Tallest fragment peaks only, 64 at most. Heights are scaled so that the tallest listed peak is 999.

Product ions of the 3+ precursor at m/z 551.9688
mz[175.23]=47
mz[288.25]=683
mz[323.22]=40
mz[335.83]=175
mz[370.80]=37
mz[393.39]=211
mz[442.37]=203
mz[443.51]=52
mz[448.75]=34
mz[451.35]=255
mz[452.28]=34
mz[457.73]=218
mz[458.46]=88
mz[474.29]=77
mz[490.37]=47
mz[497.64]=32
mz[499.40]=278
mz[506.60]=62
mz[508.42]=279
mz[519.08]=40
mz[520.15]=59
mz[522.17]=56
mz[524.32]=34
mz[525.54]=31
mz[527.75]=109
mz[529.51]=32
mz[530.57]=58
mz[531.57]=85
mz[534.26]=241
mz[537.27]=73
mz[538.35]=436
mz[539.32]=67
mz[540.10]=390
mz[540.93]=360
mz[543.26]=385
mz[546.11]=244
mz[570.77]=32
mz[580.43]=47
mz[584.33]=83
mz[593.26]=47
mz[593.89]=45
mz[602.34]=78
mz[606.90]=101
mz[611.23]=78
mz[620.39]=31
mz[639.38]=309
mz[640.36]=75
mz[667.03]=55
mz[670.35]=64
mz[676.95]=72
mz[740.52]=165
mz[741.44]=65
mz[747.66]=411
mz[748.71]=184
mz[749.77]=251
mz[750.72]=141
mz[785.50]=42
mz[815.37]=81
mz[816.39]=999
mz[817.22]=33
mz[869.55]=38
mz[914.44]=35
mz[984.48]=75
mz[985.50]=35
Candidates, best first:
- (tmtpro)-HLN(deam)DETTSK(tmtpro) 0.95
Formula: C58[13C]14H118N14[15N]4O25
Bond coverage: 7 of 8
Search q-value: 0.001
Observed mass: 1652.885 Da
Marked peaks:
538.35 → y2
639.38 → y3
508.42 → b6²⁺
499.40 → b6-H2O²⁺
451.35 → y1
546.11 → prec-H2O³⁺
457.73 → b5²⁺
393.39 → b4²⁺
442.37 → b1
335.83 → b3²⁺
740.52 → y4
606.90 → y8²⁺
602.34 → b8²⁺
640.36 → y3 M+1
984.48 → y6
539.32 → y2 M+1
741.44 → y4 M+1
670.35 → b3
443.51 → b1 M+1
785.50 → b4
869.55 → y5
370.80 → y4²⁺
985.50 → y6 M+1
914.44 → b5
452.28 → y1 M+1

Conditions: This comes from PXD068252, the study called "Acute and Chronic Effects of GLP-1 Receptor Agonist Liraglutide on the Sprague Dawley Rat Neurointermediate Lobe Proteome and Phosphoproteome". Sample source (organism): Rattus norvegicus. Sample details: material: neurointermediate lobe of pituitary; strain: Sprague Dawley; fraction: 12. The proteins underwent trypsin digestion. Note that the data were acquired on Orbitrap Fusion Lumos with CID fragmentation. The fragment scans are low resolution (about ±0.5 m/z).